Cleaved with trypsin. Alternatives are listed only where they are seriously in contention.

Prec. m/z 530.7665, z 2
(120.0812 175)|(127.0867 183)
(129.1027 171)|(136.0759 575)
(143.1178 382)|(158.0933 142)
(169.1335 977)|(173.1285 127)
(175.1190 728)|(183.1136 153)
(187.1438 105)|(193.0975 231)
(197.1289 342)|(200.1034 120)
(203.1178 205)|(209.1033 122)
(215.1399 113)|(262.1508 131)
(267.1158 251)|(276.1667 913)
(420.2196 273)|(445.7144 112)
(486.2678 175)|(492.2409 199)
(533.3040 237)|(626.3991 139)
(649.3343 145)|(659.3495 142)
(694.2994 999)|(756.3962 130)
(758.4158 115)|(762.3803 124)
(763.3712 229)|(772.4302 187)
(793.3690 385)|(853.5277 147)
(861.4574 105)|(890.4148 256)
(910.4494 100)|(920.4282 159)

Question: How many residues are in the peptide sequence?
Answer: Residues: 10.

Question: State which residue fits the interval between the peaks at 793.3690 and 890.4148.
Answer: Gap of 97.0458 observed, consistent with residue mass 97.0528 for proline (P).

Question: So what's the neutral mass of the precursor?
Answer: The m/z less the proton mass (1.00728), all multiplied by 2, is 1059.518 Da.

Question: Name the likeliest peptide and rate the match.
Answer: GLPVSDTDTR
Confidence: 0.99
Other possibilities: n/a

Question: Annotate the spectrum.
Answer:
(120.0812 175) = none|(127.0867 183) = none
(129.1027 171) = none|(136.0759 575) = none
(143.1178 382) = a2|(158.0933 142) = y1-NH3
(169.1335 977) = none|(173.1285 127) = none
(175.1190 728) = y1|(183.1136 153) = none
(187.1438 105) = none|(193.0975 231) = none
(197.1289 342) = none|(200.1034 120) = none
(203.1178 205) = none|(209.1033 122) = none
(215.1399 113) = none|(262.1508 131) = none
(267.1158 251) = none|(276.1667 913) = y2
(420.2196 273) = none|(445.7144 112) = y8(2+)
(486.2678 175) = none|(492.2409 199) = y4
(533.3040 237) = none|(626.3991 139) = none
(649.3343 145) = none|(659.3495 142) = none
(694.2994 999) = y6|(756.3962 130) = none
(758.4158 115) = none|(762.3803 124) = none
(763.3712 229) = none|(772.4302 187) = none
(793.3690 385) = y7|(853.5277 147) = none
(861.4574 105) = none|(890.4148 256) = y8
(910.4494 100) = none|(920.4282 159) = none

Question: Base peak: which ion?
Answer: Ion y6 is the peak at m/z 694.2994: the last 6 residues (SDTDTR), charge 1+.

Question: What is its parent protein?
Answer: Tc1-like transposase DDE domain-containing protein (PTSG_03330, F2U4V3, Salpingoeca rosetta), residues 385 to 394 (other genes whose proteins hold it: 4).

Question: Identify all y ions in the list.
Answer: y1, y2, y4, y6, y7 and y8.